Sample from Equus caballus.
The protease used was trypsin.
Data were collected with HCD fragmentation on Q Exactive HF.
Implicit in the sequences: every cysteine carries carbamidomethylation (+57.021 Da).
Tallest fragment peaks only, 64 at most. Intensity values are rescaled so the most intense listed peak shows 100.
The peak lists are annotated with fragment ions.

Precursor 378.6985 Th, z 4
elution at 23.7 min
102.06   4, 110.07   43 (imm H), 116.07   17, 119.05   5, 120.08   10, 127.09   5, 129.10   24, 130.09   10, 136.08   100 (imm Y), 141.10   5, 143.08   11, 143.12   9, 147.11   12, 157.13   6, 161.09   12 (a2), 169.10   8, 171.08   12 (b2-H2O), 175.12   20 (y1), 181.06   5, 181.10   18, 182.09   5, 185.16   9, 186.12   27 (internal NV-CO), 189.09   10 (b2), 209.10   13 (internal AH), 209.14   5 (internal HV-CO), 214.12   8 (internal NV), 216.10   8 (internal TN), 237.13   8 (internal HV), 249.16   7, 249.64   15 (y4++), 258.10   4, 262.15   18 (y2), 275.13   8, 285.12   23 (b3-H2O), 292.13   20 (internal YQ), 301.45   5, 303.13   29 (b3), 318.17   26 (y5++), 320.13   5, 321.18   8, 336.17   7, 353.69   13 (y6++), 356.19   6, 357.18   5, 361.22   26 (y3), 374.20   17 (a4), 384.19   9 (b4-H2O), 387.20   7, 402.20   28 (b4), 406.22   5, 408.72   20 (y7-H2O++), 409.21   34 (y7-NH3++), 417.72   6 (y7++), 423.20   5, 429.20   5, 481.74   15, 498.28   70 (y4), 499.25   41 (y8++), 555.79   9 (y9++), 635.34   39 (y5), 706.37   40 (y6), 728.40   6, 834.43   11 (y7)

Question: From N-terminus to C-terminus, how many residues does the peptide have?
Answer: Its length is 13 residues.

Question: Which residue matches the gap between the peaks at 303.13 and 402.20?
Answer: The gap comes to 99.07. The residue that fits is valine (V), residue mass 99.07.

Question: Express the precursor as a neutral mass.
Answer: 1510.765 Da, calculated as (m/z − 1.00728) × 4.

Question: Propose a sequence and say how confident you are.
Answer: STNVIYQAHHVSR (prob. 0.99)